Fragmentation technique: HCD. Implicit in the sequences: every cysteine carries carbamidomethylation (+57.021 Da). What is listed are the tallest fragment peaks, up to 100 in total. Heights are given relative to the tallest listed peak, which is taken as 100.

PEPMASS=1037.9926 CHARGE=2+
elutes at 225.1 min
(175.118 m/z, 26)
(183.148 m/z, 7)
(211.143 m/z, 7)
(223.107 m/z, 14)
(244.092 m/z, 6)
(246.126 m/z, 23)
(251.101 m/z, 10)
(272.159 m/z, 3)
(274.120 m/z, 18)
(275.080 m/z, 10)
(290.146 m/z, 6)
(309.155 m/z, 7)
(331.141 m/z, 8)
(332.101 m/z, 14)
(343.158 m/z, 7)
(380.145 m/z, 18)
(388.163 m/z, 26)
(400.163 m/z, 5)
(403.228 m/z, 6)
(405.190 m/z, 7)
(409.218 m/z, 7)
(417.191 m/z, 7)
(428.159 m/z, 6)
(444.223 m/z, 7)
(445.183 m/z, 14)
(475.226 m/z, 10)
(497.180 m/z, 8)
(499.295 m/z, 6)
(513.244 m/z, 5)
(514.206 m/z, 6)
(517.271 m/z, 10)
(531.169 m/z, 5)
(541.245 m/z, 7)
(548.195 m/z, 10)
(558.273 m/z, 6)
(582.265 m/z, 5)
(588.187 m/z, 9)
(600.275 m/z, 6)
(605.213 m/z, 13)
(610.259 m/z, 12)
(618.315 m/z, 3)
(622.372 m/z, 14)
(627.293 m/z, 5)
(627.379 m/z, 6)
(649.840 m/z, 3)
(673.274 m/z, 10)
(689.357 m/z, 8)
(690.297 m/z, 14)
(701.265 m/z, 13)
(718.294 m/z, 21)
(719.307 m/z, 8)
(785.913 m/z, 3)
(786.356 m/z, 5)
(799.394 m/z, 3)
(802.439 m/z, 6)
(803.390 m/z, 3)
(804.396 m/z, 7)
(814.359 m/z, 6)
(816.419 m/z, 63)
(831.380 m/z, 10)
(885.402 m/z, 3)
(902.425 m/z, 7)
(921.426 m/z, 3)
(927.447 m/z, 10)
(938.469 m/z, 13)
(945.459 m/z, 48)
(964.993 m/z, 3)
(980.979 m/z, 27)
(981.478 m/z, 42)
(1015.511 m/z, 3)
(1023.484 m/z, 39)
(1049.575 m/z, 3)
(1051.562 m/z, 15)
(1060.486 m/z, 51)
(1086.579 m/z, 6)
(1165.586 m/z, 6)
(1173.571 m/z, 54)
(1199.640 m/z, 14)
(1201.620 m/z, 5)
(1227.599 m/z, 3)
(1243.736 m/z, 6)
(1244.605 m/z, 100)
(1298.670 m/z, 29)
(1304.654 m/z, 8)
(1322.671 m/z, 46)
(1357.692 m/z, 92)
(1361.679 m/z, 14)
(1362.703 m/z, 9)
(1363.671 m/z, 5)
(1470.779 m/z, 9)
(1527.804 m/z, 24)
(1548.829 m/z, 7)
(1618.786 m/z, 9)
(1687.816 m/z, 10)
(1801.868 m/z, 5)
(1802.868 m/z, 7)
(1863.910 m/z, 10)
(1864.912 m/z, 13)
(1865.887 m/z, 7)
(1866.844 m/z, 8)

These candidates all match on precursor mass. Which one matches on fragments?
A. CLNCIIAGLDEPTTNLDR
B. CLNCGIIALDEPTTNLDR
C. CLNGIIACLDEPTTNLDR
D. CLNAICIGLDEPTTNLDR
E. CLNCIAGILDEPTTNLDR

Answer: B
Count of matched b and y ions: 17 for A, 23 for B, 17 for C, 15 for D and 17 for E.

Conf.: 0.99
Explained peaks: 175.12 (y1); 246.13 (a2); 274.12 (b2); 275.08 (int NC); 290.15 (y2); 331.14 (int CGI); 332.10 (int NCG); 343.16 (int NLD); 388.16 (b3); 403.23 (y3); 444.22 (int CGII); 445.18 (int LNCG); 517.27 (y4); 531.17 (b4-NH3); 548.20 (b4); 588.19 (b5-NH3); 605.21 (b5); 618.32 (y5); 701.27 (b6-NH3); 718.29 (b6); 799.39 (y7-NH3); 803.39 (a7); 814.36 (b7-NH3); 816.42 (y7); 831.38 (b7); 885.40 (b8-NH3); 902.43 (b8); 927.45 (y8-H2O); 945.46 (y8); 1015.51 (b9); 1060.49 (y9); 1173.57 (y10); 1244.61 (y11); 1357.69 (y12); 1470.78 (y13); 1527.80 (y14); 1687.82 (y15); 1801.87 (y16); 1802.87 (y16 isotope)